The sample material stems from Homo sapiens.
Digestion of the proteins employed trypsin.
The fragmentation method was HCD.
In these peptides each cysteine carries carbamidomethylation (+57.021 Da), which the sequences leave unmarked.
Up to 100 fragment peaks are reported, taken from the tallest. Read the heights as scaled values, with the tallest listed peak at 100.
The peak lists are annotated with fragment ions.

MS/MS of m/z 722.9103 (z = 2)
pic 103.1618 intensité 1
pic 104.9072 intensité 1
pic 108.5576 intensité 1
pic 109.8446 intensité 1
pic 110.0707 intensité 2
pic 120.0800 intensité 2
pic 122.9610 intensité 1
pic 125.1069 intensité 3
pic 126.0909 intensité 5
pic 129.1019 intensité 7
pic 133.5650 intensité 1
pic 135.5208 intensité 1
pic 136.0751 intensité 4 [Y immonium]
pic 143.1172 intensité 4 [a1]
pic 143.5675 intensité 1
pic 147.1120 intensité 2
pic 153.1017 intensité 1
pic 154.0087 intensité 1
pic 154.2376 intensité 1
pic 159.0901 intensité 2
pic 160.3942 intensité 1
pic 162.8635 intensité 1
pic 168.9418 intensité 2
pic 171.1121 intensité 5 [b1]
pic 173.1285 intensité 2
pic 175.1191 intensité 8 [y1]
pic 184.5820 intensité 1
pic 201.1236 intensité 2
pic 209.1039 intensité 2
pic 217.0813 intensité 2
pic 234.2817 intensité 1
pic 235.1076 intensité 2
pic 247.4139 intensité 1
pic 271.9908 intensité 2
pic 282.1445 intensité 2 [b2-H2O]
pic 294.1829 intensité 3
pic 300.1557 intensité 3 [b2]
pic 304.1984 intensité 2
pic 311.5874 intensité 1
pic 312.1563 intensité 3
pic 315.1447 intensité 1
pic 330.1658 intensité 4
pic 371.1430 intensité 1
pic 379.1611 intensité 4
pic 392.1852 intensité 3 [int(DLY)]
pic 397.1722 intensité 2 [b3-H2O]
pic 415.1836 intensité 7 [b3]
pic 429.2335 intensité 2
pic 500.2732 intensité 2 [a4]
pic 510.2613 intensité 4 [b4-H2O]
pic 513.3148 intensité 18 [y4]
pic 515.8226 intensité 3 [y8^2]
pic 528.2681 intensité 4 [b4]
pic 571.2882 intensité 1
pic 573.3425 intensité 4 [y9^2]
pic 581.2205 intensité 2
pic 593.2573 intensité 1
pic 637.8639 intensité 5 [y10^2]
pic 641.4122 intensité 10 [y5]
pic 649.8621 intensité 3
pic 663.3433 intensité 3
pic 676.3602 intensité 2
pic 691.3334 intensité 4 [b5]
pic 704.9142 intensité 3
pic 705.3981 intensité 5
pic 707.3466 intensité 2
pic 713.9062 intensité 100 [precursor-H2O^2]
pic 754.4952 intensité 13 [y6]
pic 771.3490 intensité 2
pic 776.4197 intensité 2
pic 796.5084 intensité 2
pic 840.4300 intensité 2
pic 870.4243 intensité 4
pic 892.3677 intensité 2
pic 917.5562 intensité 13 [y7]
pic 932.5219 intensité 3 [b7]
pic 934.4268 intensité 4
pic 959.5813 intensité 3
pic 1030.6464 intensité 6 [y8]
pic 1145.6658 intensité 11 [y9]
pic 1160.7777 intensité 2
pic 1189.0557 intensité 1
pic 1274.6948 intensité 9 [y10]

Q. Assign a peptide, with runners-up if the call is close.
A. (ac)-KEDLYLKPIQR
Est. probability: 99%

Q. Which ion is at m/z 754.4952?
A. The signal at m/z 754.4952 corresponds to y6, namely the last 6 residues (LKPIQR), charge 1+.

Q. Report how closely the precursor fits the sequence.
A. Expected m/z 722.9116; deviation -1.7 ppm.

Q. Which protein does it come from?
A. Elongation factor 2 (EEF2, P13639), residues 439 to 449.

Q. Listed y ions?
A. y1, y4, y5, y6, y7, y8, y9 and y10.